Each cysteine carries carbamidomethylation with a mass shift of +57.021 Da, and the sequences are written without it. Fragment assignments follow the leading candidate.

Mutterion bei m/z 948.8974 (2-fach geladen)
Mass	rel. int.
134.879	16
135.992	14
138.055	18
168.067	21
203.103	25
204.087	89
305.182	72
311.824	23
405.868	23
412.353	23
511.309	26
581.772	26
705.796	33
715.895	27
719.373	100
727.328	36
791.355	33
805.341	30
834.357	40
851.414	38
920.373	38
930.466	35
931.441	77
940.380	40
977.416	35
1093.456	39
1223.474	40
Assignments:
* 305.182 = y3 +GTK
* 791.355 = y8
* 977.416 = y10 +GE
* 1223.474 = y12 +MD
* 805.341 = b7
* 920.373 = b8 +D
* 203.103 = a2
* 940.380 = precursor-17^2
Candidates:
#1 TEEEGKMDGEGNAEDGTK: 90%
Mods: none
Theoretical neutral mass: 1895.7691 Da
Precursor mass error: +5.9 ppm
Cleavages seen: 5 of 17
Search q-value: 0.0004
Protein match: Sodium channel regulatory subunit beta-2 (Scn2b, Q56A07)
Species: Mus musculus
Measured neutral mass: 1895.780 Da
Order not shown by the fragments: T1-K6, G9-E10, G11-D15, G16-K18

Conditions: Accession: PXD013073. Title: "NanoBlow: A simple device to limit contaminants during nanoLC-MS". Species of origin: Mus musculus. Sample details: material: brain tryptic digest; dose: 100 ng peptide injected. Proteolytic enzyme: trypsin. These are HCD spectra acquired on Q Exactive.